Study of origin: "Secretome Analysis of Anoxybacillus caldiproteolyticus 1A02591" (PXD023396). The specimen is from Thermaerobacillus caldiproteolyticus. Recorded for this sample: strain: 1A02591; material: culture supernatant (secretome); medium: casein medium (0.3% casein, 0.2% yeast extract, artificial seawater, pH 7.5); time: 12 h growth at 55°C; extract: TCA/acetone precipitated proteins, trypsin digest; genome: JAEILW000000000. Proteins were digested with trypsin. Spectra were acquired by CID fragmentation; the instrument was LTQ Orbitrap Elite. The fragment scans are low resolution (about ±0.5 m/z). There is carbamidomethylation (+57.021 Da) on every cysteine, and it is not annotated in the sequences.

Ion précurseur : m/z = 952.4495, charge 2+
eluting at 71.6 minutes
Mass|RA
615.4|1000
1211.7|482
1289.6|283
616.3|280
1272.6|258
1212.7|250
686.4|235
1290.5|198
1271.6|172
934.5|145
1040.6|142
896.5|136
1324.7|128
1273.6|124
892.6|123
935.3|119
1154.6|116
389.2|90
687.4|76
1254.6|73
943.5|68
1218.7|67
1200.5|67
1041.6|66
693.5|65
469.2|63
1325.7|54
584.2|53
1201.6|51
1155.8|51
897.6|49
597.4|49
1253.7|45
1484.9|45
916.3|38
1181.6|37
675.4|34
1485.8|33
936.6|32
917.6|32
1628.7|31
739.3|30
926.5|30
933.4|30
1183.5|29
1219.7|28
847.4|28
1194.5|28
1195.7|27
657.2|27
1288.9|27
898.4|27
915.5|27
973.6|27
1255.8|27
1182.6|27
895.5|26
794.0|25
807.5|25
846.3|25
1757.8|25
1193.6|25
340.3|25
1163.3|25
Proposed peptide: GCTTCIGNSGPLAPELEK
Chance of being right: 99%
Mass error: +1.5 ppm
Intensity explained: 78%
Cleavages seen: 11 of 17
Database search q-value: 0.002
Species: Thermaerobacillus caldiproteolyticus
Precursor neutral mass: 1902.884 Da
Specificity: one end was not made by the enzyme
Residues the ladder does not order: G1-T4, S9-G10, P11-L12, P14-E15
Labelled peaks: 389.2 is y(3) | 615.4 is y(5) | 616.3 is y(5) isotope | 686.4 is y(6) | 687.4 is y(6) isotope | 846.3 is b(8)-H2O | 847.4 is b(8)-NH3 | 896.5 is y(8) | 897.6 is y(8) isotope | 933.4 is b(9)-H2O | 934.5 is b(9)-NH3 | 936.6 is y(9)-NH3 | 943.5 is parent-H2O^2 | 1040.6 is y(10) | 1041.6 is y(10) isotope | 1154.6 is y(11) | 1155.8 is y(11) isotope | 1193.6 is y(12)-H2O | 1200.5 is b(12)-H2O | 1211.7 is y(12) | 1212.7 is y(12) isotope | 1271.6 is b(13)-H2O | 1272.6 is b(13)-NH3 | 1273.6 is b(13)-NH3 isotope | 1289.6 is b(13) | 1290.5 is b(13) isotope | 1324.7 is y(13) | 1325.7 is y(13) isotope | 1484.9 is y(14) | 1485.8 is y(14) isotope | 1628.7 is b(16) | 1757.8 is b(17)